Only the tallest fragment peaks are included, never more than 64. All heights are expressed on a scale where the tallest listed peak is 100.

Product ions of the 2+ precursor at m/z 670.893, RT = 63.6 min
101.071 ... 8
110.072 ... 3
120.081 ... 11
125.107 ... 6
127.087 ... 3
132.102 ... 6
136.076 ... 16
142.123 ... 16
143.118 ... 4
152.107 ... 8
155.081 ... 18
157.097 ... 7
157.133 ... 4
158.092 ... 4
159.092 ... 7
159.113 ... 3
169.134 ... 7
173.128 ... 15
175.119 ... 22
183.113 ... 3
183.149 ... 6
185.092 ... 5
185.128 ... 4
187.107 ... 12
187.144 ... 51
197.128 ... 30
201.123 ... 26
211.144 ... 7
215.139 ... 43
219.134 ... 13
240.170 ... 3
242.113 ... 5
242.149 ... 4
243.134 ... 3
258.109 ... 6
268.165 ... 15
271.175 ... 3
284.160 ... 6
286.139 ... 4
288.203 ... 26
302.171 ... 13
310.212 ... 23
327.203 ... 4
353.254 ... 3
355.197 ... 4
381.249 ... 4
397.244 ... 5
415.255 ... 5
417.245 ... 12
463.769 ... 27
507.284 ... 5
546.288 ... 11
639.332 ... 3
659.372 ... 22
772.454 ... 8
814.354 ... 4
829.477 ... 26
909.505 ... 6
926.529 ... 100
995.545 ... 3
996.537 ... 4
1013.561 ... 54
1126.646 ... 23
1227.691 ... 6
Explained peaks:
175.119	y1 +R
288.203	y2 +L
417.245	y3 +E
546.288	y4 +E
659.372	y5 +L
772.454	y6 +L
829.477	y7 +G
926.529	y8 +P
463.769	y8++
1013.561	y9 +S
507.284	y9++
1126.646	y10 +I
1227.691	y11 +T
215.139	b2 +LT
415.255	b4 +IS
158.092	y1-NH3
271.175	y2-NH3
909.505	y8-NH3
995.545	y9-H2O
996.537	y9-NH3
197.128	b2-H2O
310.212	b3-H2O
397.244	b4-H2O
187.144	a2
127.087	int. PG-CO
155.081	int. PG
157.097	int. SP-CO
173.128	int. IS-CO
183.113	int. IS-H2O
185.092	int. SP
201.123	int. IS
242.113	int. SPG
243.134	int. LE
268.165	int. PGL
284.160	int. TIS-H2O
302.171	int. TIS
355.197	int. ISPG
381.249	int. PGLL
639.332	int. PGLLEE
Possible peptides:
- LTISPGLLEELR, 0.99
Calculated monoisotopic mass: 1339.7711 Da; Explained intensity: 80%; Backbone bonds with an ion: 11 of 11; Cleavage: one end was not made by the enzyme; Order not shown by the fragments: none

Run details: Derived from Synechococcus elongatus PCC 7942 = FACHB-805. Sample conditions: strain: PCC 7942; material: isolated thylakoid membranes; genotype: wild type; medium: BG11; treatment: growth light (40 µmol photons m-2 s-1); time: 14 days. Protease used: trypsin. Mass spectrometer: Q Exactive.